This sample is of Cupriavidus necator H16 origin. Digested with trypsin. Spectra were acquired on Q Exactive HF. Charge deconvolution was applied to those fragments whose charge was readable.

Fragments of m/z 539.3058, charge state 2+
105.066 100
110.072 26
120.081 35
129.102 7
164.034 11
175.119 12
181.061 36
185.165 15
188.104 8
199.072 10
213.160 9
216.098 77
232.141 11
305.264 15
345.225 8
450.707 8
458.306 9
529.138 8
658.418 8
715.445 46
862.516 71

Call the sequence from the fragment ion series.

The precursor sits at m/z 539.3058 with charge 2+, so the neutral mass is 1076.597 Da.

y ladder from the C-terminus, baseline water + proton = 19.018:
y1 175.119: +156.101 = R
y2 232.141: +57.022 = G
y3 345.225: +113.084 = L/I
y4 458.306: +113.081 = L/I
y6 658.418: +200.112 = a gap that fits L/I + S, or T + V (order open)
y7 715.445: +57.027 = G
y8 862.516: +147.071 = F
Step from the final y ion to the whole peptide (MH+): 215.09 = a gap that fits N + T, or Q + S (order open)

Together the steps give [215.09 Da]FG[200.112 Da]LLGR, with each open stretch written as its mass. L stands for leucine or isoleucine, which have the same mass.

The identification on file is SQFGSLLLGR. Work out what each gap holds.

Gap 215.09 -> SQ (215.091)
Gap 200.112 -> SL (200.116)
Total: 1076.598 Da calculated, 1076.597 Da from the precursor.

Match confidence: very strong, 99%
Labelled peaks:
175.119	y1
232.141	y2
345.225	y3
458.306	y4
658.418	y6
715.445	y7
862.516	y8
216.098	b2
199.072	b2-NH3
188.104	a2
120.081	imm F